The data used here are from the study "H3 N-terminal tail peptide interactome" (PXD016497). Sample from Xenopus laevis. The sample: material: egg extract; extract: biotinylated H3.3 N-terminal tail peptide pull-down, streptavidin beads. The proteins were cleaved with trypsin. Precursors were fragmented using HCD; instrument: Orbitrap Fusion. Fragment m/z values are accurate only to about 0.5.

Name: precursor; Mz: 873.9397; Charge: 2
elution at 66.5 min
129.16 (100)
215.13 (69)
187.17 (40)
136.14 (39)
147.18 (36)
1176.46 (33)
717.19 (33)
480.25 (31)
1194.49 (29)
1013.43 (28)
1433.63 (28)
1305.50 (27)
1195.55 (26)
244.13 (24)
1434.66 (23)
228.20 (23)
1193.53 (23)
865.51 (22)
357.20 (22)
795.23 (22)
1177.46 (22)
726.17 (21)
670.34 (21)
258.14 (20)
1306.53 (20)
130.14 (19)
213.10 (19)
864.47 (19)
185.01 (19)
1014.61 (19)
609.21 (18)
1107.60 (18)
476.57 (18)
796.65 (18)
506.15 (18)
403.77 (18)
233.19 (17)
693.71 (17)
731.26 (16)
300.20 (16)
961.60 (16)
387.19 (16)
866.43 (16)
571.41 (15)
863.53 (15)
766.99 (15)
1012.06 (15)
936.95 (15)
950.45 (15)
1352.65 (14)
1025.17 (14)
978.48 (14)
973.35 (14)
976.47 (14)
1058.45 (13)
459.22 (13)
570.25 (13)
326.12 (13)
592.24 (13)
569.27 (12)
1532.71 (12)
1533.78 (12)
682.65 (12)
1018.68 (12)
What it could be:
1. TLVKEYFAWEGEFK (99%)
Modifications: none
Theoretical neutral mass: 1745.8665 Da
Intensity explained: 47%
Backbone bonds with an ion: 9 of 13
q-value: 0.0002
Assigned peaks: y1-H2O = 129.16, imm(Y) = 136.14, y1 = 147.18, a2 = 187.17, b2 = 215.13, y4 = 480.25, b5 = 571.41, y5-NH3 = 592.24, y5 = 609.21, y11++ = 717.19, y12++ = 766.99, y6 = 795.23, y8 = 1013.43, y8 isotope = 1014.61, y9 = 1176.46, y9 isotope = 1177.46, y10 = 1305.50, y10 isotope = 1306.53, y11 = 1433.63, y11 isotope = 1434.66, y12 = 1532.71, y12 isotope = 1533.78